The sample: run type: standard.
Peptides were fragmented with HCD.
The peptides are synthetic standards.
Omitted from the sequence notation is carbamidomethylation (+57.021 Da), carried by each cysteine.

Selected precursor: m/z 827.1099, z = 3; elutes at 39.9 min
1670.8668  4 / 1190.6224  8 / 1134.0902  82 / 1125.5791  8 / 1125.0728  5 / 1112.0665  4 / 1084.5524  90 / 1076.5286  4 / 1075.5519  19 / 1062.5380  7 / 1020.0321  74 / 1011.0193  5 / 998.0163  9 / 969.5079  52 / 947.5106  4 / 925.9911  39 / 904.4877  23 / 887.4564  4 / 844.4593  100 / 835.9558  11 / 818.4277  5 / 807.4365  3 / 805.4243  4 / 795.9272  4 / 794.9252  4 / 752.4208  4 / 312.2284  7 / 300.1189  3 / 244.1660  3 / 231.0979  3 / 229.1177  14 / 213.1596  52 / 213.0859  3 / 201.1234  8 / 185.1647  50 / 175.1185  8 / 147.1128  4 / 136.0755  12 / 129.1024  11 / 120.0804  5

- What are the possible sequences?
  VLVETSYPSQTTRLPPITYTGR
Conf.: very strong, 99%

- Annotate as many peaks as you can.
  175.1185 y(1)+, 807.4365 y(7)+, 904.4877 y(8)+, 752.4208 y(13)++, 795.9272 y(14)++, 844.4593 y(15)++, 925.9911 y(16)++, 969.5079 y(17)++, 1020.0321 y(18)++, 1084.5524 y(19)++, 1134.0902 y(20)++, 1190.6224 y(21)++, 213.1596 b(2)+, 312.2284 b(3)+, 887.4564 y(8)-NH3+, 1011.0193 y(18)-H2O++, 1075.5519 y(19)-H2O++, 1125.0728 y(20)-H2O++, 1125.5791 y(20)-NH3++, 185.1647 a(2)+, 201.1234 int(VE-CO), 213.0859 int(ET-H2O), 229.1177 int(VE), 231.0979 int(ET), 136.0755 Y immonium

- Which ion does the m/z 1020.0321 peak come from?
  At m/z 1020.0321 the ion is y(18)++, which denotes the last 18 residues (TSYPSQTTRLPPITYTGR), charge 2+.